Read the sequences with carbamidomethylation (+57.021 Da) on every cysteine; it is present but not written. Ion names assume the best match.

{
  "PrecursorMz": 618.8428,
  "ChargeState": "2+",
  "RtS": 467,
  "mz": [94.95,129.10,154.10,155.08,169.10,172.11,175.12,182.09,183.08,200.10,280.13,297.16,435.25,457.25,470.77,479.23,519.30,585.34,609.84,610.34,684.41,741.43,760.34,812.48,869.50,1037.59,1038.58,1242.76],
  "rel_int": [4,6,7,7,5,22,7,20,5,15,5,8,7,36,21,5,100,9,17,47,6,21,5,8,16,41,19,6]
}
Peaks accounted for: 175.12 -> y1+, 457.25 -> y4+, 585.34 -> y5+, 684.41 -> y6+, 741.43 -> y7+, 812.48 -> y8+, 869.50 -> y9+, 435.25 -> y9++, 470.77 -> y10++, 1037.59 -> y11+, 519.30 -> y11++, 200.10 -> b2+, 297.16 -> b3+, 182.09 -> b2-H2O+, 183.08 -> b2-NH3+, 280.13 -> b3-NH3+, 479.23 -> b6-NH3+, 172.11 -> a2+, 609.84 -> p-H2O++, 610.34 -> p-NH3++, 155.08 -> internal PG, 169.10 -> internal AP
Match: QAPAGAGVKPGQR, firm, 99%
PTMs: none
Calculated monoisotopic mass: 1235.6735 Da
Mass error: -2.0 ppm
Protein's organism: Myxococcus xanthus
Measured neutral mass: 1235.671 Da
Residues the ladder does not order: Q1-A2, P10-Q12

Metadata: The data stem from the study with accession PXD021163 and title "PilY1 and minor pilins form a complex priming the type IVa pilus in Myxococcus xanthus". The sample analysed here came from Myxococcus xanthus DK 1622. Digestion: trypsin. Data were collected on Q Exactive.